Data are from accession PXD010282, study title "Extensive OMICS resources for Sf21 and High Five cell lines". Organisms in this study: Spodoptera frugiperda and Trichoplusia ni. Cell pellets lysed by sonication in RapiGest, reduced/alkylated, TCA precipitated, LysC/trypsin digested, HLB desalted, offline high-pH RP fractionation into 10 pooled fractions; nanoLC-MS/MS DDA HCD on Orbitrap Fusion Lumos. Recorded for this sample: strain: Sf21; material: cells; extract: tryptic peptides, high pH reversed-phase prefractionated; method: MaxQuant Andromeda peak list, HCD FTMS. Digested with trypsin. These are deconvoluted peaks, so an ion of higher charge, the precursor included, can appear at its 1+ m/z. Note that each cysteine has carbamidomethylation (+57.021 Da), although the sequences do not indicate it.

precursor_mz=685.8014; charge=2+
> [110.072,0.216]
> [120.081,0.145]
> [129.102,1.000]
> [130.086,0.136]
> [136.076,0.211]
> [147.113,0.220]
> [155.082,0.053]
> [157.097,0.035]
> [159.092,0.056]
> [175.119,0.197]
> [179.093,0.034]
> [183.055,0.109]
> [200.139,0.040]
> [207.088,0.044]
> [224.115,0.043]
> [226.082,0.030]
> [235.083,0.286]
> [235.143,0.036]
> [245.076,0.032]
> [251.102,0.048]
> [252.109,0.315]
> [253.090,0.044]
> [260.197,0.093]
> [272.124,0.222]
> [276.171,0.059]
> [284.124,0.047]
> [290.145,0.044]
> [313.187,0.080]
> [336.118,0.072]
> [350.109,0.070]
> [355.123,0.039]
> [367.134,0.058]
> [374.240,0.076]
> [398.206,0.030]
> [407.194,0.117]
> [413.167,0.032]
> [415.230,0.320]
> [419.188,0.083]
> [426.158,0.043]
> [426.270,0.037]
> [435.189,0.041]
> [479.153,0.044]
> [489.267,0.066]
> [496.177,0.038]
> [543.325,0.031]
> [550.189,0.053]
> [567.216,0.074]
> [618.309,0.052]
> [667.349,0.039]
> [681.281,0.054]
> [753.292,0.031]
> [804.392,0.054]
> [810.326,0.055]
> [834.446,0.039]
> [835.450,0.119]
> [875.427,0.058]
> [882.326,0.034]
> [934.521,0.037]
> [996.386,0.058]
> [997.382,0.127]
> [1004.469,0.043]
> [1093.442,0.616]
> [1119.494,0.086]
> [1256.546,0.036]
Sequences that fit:
  NHDEAWEDNLK | 99%
Modified residues: none | Formula: C58H83N17O22 | Calculated monoisotopic mass: 1369.5899 Da | Error: -1.2 ppm | Neutral mass: 1369.588 Da | Residues whose order the peaks leave open: none
Interpreted peaks:
- 110.072: immonium H
- 129.102: y1-H2O+
- 130.086: y1-NH3+
- 147.113: y1+
- 159.092: immonium W
- 224.115: a2+
- 235.083: b2-NH3+
- 252.109: b2+
- 260.197: y2+
- 350.109: b3-NH3+
- 367.134: b3+
- 374.240: y3+
- 479.153: b4-NH3+
- 489.267: y4+
- 496.177: b4+
- 550.189: b5-NH3+
- 567.216: b5+
- 618.309: y5+
- 753.292: b6+
- 804.392: y6+
- 875.427: y7+
- 1004.469: y8+
- 1119.494: y9+
- 1256.546: y10+